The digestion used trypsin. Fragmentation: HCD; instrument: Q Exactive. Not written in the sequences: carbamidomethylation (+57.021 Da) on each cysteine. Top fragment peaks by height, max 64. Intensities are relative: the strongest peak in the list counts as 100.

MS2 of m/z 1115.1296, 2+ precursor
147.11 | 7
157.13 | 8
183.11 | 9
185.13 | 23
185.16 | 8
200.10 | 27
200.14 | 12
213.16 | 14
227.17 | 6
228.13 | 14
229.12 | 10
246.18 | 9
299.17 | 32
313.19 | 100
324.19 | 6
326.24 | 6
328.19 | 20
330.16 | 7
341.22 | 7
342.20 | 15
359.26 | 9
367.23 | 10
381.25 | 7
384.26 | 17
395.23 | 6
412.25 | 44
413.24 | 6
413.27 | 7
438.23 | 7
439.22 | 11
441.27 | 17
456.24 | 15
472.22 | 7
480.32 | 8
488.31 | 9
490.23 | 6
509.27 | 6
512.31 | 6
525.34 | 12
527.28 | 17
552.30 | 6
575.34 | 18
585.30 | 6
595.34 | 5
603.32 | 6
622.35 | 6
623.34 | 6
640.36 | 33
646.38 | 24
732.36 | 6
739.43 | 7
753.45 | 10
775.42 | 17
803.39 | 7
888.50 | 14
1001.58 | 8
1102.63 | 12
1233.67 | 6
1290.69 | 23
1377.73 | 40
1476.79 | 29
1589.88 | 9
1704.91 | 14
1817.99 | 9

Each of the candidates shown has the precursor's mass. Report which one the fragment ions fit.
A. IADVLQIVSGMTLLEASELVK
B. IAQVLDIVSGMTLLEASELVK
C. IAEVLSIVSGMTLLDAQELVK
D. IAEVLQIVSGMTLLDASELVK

B = IAQVLDIVSGMTLLEASELVK.

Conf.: 0.90
Marked peaks:
313.19 → b3
412.25 → b4
1377.73 → y13
640.36 → b6
299.17 → int. AQV
1476.79 → y14
200.10 → int. AQ
646.38 → y6
185.13 → b2
1290.69 → y12
328.19 → int. VLD
575.34 → y5
384.26 → a4
441.27 → int. VLDI
775.42 → y7
456.24 → int. QVLD
342.20 → int. LDI
228.13 → int. QV
213.16 → int. VL
1704.91 → y16
888.50 → y8
200.14 → int. QV-CO
1102.63 → y10
525.34 → b5
753.45 → b7
229.12 → int. LD
1817.99 → y17
359.26 → y3
488.31 → y4
1589.88 → y15
246.18 → y2
157.13 → a2
185.16 → int. VL-CO
1001.58 → y9
147.11 → y1
341.22 → int. QVL
330.16 → int. SEL
1233.67 → y11
622.35 → b6-H2O
395.23 → b4-NH3
227.17 → int. LL
623.34 → b6-NH3